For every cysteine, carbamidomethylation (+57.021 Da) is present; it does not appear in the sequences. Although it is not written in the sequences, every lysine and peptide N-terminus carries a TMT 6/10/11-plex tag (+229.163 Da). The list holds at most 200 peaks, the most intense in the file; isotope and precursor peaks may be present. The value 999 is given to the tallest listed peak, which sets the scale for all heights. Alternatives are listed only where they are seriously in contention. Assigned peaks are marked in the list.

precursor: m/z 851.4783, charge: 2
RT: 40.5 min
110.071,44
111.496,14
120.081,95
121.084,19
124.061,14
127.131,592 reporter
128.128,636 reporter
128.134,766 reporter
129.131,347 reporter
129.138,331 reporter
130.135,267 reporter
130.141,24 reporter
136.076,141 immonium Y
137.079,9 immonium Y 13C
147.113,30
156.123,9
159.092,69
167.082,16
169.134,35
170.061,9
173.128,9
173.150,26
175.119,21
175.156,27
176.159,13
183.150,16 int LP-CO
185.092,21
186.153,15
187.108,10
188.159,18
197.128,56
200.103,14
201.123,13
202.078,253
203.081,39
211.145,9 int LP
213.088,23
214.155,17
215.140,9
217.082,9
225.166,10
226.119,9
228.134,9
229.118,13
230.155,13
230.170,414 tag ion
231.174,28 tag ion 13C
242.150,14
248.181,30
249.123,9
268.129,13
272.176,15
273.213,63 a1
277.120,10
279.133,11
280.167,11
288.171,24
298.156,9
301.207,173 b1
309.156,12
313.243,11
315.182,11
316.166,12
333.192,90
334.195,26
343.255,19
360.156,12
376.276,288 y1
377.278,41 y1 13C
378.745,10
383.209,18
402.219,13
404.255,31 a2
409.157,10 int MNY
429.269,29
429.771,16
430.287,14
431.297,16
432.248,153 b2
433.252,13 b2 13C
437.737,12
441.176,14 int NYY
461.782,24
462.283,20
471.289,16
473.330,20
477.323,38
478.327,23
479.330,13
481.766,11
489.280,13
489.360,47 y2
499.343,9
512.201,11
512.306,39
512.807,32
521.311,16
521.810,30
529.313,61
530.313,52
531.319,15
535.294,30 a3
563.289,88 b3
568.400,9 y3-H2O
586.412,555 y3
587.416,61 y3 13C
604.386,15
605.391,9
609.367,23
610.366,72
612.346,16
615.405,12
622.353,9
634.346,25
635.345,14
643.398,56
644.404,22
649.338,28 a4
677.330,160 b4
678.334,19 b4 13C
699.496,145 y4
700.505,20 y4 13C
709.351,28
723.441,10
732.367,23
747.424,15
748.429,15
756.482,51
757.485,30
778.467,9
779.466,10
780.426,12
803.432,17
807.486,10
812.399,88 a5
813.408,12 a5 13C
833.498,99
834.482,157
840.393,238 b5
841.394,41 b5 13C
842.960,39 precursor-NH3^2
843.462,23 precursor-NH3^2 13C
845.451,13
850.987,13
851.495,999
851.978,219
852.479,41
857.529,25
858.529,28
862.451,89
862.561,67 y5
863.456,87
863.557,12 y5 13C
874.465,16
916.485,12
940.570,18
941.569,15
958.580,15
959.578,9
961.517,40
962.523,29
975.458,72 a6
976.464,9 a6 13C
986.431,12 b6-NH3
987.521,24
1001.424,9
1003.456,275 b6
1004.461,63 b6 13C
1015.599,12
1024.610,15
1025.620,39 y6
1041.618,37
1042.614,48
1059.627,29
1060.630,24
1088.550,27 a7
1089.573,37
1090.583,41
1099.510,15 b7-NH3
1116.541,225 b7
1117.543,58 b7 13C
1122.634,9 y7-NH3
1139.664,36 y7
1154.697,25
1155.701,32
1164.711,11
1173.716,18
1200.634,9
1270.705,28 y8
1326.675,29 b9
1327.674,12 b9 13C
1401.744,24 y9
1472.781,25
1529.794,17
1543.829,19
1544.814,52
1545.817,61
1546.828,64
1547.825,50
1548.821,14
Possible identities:
1. AMMNYYLPLK 99%
PTMs: only the fixed ones
Chemical formula: C74[13C]8H130N14[15N]2O18S2
Calculated mass: 1700.9400 Da
Bonds covered: 9 of 9
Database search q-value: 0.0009
Precursor neutral mass: 1700.942 Da
Peptide ends: one end was not made by the enzyme
Stretches of unproven order: none

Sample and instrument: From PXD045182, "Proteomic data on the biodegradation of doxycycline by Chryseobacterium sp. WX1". The sample analysed here came from Chryseobacterium sp. P567. Experimental condition: strain: WX1; material: cells; time: 24 h; medium: doxycycline degradation medium. The peptides result from digestion with trypsin. MS2 spectra: HCD, acquired on Orbitrap Exploris 480.